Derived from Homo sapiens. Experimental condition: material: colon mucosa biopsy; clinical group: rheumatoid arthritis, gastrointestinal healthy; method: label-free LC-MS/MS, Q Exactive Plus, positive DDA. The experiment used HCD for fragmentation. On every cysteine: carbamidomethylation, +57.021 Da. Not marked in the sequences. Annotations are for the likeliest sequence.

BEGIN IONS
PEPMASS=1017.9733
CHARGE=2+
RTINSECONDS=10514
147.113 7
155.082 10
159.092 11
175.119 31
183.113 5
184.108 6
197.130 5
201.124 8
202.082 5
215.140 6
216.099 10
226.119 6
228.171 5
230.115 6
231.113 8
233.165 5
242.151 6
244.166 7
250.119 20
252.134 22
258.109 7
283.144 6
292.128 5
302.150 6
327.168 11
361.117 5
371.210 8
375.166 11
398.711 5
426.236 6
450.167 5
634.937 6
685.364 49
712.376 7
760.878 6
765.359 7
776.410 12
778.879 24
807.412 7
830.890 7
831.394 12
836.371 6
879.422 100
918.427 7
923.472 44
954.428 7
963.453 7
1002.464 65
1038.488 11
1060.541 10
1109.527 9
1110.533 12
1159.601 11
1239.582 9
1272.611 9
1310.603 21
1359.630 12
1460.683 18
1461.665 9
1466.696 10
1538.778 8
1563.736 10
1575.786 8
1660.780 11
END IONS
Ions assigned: y1+ = 175.119; y7+ = 776.410; y8+ = 923.472; y9+ = 1038.488; y10+ = 1109.527; y11+ = 1272.611; y12+ = 1359.630; y14+ = 1563.736; y15+ = 1660.780; y15++ = 830.890; y16++ = 879.422; b3+ = 375.166; a2+ = 250.119; internal PPG = 252.134; internal GFS = 292.128; internal PGF = 302.150; y15++ isotope = 831.394; y10+ isotope = 1110.533
Possible sequences:
1. NYPPGFSYADFGPQFTAR (very high)
Formula: C96H127N23O27
Theoretical neutral mass: 2033.9272 Da
Precursor error: +2.4 ppm
Species: Homo sapiens
Stretches of unproven order: N1-Y2, G5-F6, G12-A17